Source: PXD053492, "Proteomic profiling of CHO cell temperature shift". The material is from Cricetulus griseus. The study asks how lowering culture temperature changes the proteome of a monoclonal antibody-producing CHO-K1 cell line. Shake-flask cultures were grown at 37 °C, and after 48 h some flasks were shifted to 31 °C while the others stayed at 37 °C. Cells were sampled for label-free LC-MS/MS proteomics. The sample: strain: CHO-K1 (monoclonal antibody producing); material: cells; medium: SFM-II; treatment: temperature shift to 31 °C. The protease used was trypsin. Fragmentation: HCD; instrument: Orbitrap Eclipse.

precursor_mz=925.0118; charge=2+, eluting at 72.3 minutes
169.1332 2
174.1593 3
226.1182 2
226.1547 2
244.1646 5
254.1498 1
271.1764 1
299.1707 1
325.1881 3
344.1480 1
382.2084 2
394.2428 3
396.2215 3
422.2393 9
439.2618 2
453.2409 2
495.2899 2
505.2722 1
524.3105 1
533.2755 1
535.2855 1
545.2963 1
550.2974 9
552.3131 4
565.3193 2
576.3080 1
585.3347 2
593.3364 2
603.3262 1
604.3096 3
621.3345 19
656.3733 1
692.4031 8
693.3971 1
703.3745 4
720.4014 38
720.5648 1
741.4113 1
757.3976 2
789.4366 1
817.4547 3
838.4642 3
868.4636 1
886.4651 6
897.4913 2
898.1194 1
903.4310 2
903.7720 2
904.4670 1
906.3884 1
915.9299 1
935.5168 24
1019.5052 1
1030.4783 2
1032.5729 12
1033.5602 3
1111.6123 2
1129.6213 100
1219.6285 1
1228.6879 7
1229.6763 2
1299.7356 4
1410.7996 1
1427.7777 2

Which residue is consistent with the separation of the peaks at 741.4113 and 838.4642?
Difference 97.0529, in line with proline (P) (residue mass 97.0528).

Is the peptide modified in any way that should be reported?
The answer is no.

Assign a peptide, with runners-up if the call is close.
PAGPVQAVPPPPPVATEPK
Confidence in the match: secure

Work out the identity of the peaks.
b3 (226.12), y2-H2O (226.15), y2 (244.16), int GPV (254.15), int VQA (299.17), int PVQ (325.19), int GPVQ (382.21), a5 (394.24), int PVQA (396.22), b5 (422.24), int PVQAV (495.29), b6-NH3 (533.28), y5 (545.30), b6 (550.30), y11++ (565.32), int PPPPPV (585.33), a7 (593.34), b7-H2O (603.33), b7-NH3 (604.31), b7 (621.33), a8 (692.40), b8-NH3 (703.37), b8 (720.40), y7 (741.41), b9 (817.45), y8 (838.46), y9 (935.52), y10 (1032.57), y11-H2O (1111.61), y11 (1129.62), y12 (1228.69), y13 (1299.74), y14 (1427.78)